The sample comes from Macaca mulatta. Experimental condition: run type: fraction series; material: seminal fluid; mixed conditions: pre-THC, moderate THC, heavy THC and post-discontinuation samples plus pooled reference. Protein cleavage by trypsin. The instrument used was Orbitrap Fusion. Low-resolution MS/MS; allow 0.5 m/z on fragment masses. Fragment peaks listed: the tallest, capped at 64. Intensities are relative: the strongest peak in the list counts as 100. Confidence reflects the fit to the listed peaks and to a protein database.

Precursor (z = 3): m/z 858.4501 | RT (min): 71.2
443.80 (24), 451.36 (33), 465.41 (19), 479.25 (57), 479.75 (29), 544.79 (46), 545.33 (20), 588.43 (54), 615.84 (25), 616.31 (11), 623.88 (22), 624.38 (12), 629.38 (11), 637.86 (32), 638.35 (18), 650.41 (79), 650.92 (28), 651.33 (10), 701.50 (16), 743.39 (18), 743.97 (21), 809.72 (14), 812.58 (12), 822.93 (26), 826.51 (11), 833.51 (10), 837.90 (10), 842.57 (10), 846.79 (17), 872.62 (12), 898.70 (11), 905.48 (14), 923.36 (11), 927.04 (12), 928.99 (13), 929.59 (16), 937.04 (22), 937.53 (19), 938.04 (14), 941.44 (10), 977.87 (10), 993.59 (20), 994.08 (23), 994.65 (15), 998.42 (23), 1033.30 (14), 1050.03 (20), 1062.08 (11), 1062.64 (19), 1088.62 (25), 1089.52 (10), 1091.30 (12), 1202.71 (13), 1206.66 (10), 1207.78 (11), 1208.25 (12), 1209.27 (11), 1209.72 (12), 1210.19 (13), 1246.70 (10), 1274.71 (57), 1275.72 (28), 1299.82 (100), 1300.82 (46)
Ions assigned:
- 451.36: y1 +K[TMTpro]
- 588.43: y2 +H
- 701.50: y3 +I
- 929.59: y5 +VE
- 465.41: y5(2+)
- 1202.71: y8 +GTD
- 1299.82: y9 +P
- 650.41: y9(2+)
- 743.39: y10(2+) +W
- 443.80: b7(2+)
- 479.25: b8(2+) +A
- 1088.62: b9 +M
- 544.79: b9(2+)
- 1274.71: b10 +W
- 637.86: b10(2+)
- 822.93: b14(2+)
- 872.62: b15(2+) +V
- 937.04: b16(2+) +E
- 812.58: y4-H2O
- 993.59: b17(2+) or y16-H2O(2+)
- 1062.08: b18(2+) or y17-H2O(2+)
- 1089.52: b9 iso1
- 1275.72: b10 iso1
- 1300.82: y9 iso1
Assignment: [TMTpro]-AGHTSGAAMWPGTDVEIHK[TMTpro]
ID confidence: 0.99
Modifications: a TMTpro tag on the N-terminus and a TMTpro tag on K19
Theoretical neutral mass: 2572.3353 Da
Error: -2.7 ppm
Share of listed intensity explained: 56%
Backbone bonds with an ion: 10 of 18
Protein match: Ectonucleotide pyrophosphatase/phosphodiesterase family member 5 (ENPP5, G7MPH5)
Location: 130-148
Organism: Macaca mulatta
Residues the ladder does not order: A1-A7, G12-D14